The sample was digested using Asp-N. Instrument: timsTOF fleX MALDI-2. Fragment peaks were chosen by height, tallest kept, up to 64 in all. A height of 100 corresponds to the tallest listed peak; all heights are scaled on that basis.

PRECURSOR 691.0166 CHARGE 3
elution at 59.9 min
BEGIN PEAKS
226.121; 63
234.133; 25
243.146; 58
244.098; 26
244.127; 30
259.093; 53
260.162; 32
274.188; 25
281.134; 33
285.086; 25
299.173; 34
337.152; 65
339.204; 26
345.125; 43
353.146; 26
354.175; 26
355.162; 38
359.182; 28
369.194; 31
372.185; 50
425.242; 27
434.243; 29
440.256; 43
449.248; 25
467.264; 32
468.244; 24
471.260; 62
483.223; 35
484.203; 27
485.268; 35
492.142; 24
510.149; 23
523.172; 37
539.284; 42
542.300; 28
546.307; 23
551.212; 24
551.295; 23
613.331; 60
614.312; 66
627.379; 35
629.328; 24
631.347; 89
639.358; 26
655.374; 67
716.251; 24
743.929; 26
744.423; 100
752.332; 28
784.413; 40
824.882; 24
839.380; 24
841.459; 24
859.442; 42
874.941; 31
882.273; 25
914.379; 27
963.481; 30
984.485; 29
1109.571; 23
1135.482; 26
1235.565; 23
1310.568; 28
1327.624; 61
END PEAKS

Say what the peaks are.
260.162 → y_2 +IQ
631.347 → y_5 +ENK
744.423 → y_6 +L
859.442 → y_7 +D
244.127 → b_2 +DK
471.260 → b_4 +VQ
542.300 → b_5 +A
655.374 → b_6 +L
784.413 → b_7 +E
984.485 → b_9 +EA
1327.624 → b_12 +NND
485.268 → y_4-NH3
613.331 → y_5-H2O
614.312 → y_5-NH3
226.121 → b_2-H2O
1310.568 → b_12-NH3
627.379 → a_6
299.173 → int(VQA)
354.175 → int(ENK-H2O)
372.185 → int(ENK)

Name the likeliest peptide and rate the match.
1. DKVQALEEANNDLENKIQ (confident)